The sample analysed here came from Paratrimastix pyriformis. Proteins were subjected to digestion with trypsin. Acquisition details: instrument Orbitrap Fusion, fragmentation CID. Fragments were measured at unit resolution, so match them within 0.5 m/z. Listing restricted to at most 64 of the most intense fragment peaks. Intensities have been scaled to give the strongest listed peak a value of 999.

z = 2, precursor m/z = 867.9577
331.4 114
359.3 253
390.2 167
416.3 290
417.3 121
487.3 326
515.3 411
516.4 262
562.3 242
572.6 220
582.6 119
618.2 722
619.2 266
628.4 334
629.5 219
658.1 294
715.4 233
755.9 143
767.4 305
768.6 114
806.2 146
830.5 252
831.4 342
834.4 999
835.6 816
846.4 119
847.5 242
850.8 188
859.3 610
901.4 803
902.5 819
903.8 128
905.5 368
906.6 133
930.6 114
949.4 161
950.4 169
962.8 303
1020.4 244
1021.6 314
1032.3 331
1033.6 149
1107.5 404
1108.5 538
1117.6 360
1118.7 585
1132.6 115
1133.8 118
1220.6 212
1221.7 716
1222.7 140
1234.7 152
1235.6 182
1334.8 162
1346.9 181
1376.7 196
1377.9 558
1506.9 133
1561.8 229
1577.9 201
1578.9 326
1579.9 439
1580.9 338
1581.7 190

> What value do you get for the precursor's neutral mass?
With 1.00728 as the proton mass, (m/z − 1.00728) × 2 = 1733.901 Da.

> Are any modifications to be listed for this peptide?
Yep: a TMT 6/10/11-plex tag on the N-terminus.

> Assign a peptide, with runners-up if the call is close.
  [+229.1629]-EGVLSADMMAVGVAR (prob. 99%)

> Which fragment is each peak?
359.3: b(1)+
416.3: b(2)+
487.3: a(3)+
515.3: b(3)+
628.4: b(4)+
715.4: b(5)+
834.4: y(8)+
901.4: b(7)+
949.4: y(9)+
1020.4: y(10)+
1107.5: y(11)+
1220.6: y(12)+
1234.7: b(10)+
1376.7: y(14)+